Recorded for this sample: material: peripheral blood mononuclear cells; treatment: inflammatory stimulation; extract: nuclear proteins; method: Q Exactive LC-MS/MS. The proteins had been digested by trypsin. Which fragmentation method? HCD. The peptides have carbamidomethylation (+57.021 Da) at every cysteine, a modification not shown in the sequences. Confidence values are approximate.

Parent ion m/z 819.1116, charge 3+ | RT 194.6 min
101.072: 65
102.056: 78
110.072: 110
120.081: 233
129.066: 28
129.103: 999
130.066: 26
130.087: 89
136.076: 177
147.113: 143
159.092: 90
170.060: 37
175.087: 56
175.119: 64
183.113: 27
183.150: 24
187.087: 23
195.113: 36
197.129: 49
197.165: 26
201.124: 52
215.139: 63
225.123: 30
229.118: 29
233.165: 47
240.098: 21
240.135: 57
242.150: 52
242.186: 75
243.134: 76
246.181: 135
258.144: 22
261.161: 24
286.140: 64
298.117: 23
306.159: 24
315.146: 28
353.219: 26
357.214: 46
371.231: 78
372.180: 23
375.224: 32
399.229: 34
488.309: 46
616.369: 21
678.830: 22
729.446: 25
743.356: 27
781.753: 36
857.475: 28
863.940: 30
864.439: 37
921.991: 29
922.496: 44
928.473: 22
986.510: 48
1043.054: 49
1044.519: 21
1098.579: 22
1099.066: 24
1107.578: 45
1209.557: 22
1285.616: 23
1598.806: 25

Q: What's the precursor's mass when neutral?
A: By the relation M = (m/z − 1.00728) × 3, M is 2454.313 Da.

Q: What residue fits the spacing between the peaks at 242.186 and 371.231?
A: The gap comes to 129.045. The residue that fits is glutamate (E), residue mass 129.043.

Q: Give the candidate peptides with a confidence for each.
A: {"IKELEEMQQRLQEALQLEVK": "99%"}

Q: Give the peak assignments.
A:
147.113: y1
246.181: y2
375.224: y3
488.309: y4
616.369: y5
729.446: y6
857.475: y14 2+
921.991: y15 2+
986.510: y16 2+
1043.054: y17 2+
1107.578: y18 2+
242.186: b2
371.231: b3
863.940: b14 2+
129.103: y1-H2O
130.087: y1-NH3
357.214: y3-H2O
1098.579: y18-H2O 2+
1099.066: y18-NH3 2+
353.219: b3-H2O
372.180: internal-ELE
101.072: immonium Q
102.056: immonium E
864.439: b14 2+ isotope
922.496: y15 2+ isotope

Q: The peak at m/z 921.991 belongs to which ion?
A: You are looking at y15 2+ at m/z 921.991, which corresponds to the last 15 residues (EMQQRLQEALQLEVK), charge 2+.

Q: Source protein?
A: Differentially expressed in FDCP 6 homolog (DEF6, Q9H4E7), residues 428 to 447.